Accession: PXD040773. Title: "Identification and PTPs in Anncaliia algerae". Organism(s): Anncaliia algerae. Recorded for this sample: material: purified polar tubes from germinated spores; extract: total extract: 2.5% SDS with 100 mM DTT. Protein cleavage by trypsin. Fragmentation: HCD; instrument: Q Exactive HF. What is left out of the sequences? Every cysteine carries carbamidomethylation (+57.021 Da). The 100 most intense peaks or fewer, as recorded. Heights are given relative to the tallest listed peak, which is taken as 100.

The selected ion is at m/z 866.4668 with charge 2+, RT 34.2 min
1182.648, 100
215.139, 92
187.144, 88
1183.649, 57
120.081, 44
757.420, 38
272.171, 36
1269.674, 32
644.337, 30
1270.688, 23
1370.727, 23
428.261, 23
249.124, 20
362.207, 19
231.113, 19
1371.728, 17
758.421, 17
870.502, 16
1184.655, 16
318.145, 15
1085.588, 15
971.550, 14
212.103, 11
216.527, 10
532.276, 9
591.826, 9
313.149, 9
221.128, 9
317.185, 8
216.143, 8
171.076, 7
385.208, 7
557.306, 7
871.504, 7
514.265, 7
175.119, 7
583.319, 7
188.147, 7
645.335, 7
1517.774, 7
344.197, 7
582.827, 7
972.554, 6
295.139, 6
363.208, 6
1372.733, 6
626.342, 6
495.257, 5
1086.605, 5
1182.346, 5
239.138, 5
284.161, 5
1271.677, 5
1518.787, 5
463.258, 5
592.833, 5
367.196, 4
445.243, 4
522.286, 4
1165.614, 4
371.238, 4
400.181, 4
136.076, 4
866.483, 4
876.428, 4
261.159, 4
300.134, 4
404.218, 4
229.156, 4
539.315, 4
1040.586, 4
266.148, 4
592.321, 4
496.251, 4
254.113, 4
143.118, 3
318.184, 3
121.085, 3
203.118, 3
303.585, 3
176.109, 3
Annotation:
  175.119 y1
  272.171 y2
  371.238 y3
  428.261 y4
  557.306 y5
  644.337 y6
  757.420 y7
  870.502 y8
  971.550 y9
  1085.588 y10
  1182.648 y11
  591.826 y11^2
  1269.674 y12
  1370.727 y13
  215.139 b2
  362.207 b3
  463.258 b4
  1165.614 y11-NH3
  582.827 y11-H2O^2
  583.319 y11-NH3^2
  626.342 y12-H2O^2
  344.197 b3-H2O
  445.243 b4-H2O
  532.276 b5-H2O
  187.144 a2
  212.103 PN internal
  221.128 FT-CO internal
  231.113 FT-H2O internal
  249.124 FT internal
  261.159 LF internal
  295.139 PNT-H2O internal
  313.149 PNT internal
  400.181 TSPN internal
  539.315 PNTIL internal
  120.081 imm F
  121.085 imm F iso1
  188.147 a2 iso1
  216.143 b2 iso1
  363.208 b3 iso1
  645.335 y6 iso1
  758.421 y7 iso1
  871.504 y8 iso1
  972.554 y9 iso1
  1183.649 y11 iso1
  1184.655 y11 iso2
  1371.728 y13 iso1
  1372.733 y13 iso2
Best candidate: TLFTSPNTILSEGVPR (high, 99%)
Modifications: none
Formula: C77H126N20O25
Precursor error: -0.7 ppm
Cleavages seen: 14 of 15
Protein: Uncharacterized protein (H312_03514, A0A059EW76)
Location: 129-144
Species: Anncaliia algerae
Neutral mass: 1730.919 Da
Peptide ends: one end was not made by the enzyme
Order taken from the database: T1-L2